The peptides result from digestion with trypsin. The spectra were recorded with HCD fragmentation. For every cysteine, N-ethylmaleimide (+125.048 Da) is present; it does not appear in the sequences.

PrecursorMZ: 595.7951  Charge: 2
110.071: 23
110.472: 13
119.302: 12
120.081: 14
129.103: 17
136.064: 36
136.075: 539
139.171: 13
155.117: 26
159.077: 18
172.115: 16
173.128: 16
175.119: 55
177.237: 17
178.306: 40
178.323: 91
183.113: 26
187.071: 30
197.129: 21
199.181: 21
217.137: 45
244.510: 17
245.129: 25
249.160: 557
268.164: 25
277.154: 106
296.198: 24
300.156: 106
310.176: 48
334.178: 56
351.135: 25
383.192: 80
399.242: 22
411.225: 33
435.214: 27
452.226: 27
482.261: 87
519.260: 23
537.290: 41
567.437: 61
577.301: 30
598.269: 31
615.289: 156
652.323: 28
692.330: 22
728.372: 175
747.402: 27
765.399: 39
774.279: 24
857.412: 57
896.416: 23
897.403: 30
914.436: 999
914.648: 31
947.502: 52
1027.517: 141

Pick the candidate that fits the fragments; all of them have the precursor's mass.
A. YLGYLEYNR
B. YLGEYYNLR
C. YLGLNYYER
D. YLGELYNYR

Choose D, YLGELYNYR.

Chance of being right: 0.99
Labelled peaks: 914.436 y7 | 249.160 a2 | 136.075 Imm-Y | 728.372 y5 | 615.289 y4 | 1027.517 y8 | 300.156 int(LGE) | 277.154 b2 | 857.412 y6 | 334.178 b3 | 175.119 y1 | 897.403 y7-NH3 | 187.071 int(GE) | 452.226 y3 | 159.077 int(GE-CO)